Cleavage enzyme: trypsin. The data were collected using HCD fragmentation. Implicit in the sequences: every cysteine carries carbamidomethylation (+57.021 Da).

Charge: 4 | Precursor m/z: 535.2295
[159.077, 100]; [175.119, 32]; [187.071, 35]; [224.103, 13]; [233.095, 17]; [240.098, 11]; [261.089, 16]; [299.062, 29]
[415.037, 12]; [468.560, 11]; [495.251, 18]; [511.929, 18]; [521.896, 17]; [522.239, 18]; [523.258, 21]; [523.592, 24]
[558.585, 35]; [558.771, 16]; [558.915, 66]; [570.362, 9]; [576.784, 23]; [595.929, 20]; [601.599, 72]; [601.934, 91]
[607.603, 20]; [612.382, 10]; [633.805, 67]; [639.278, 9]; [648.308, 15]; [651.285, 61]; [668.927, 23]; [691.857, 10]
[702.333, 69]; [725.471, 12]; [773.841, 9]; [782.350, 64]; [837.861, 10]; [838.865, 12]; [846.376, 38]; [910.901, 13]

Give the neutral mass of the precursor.
2136.889 Da, where the mass equals 4 times (m/z − 1.00728).

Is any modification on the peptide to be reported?
The answer is no.

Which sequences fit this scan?
DAMEQCHNYNARLCAER [0.99]

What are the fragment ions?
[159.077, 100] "a_2"; [175.119, 32] "y_1"; [187.071, 35] "b_2"; [224.103, 13] "n/a"; [233.095, 17] "int ME-CO"; [240.098, 11] "n/a"; [261.089, 16] "int ME"; [299.062, 29] "n/a"
[415.037, 12] "n/a"; [468.560, 11] "y_11^3"; [495.251, 18] "y_8^2"; [511.929, 18] "n/a"; [521.896, 17] "n/a"; [522.239, 18] "n/a"; [523.258, 21] "n/a"; [523.592, 24] "n/a"
[558.585, 35] "n/a"; [558.771, 16] "n/a"; [558.915, 66] "n/a"; [570.362, 9] "n/a"; [576.784, 23] "y_9^2"; [595.929, 20] "n/a"; [601.599, 72] "n/a"; [601.934, 91] "n/a"
[607.603, 20] "y_14^3"; [612.382, 10] "n/a"; [633.805, 67] "y_10^2"; [639.278, 9] "n/a"; [648.308, 15] "y_5"; [651.285, 61] "y_15^3"; [668.927, 23] "n/a"; [691.857, 10] "n/a"
[702.333, 69] "y_11^2"; [725.471, 12] "n/a"; [773.841, 9] "y_12-NH3^2"; [782.350, 64] "y_12^2"; [837.861, 10] "y_13-NH3^2"; [838.865, 12] "n/a"; [846.376, 38] "y_13^2"; [910.901, 13] "y_14^2"

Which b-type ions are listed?
b2.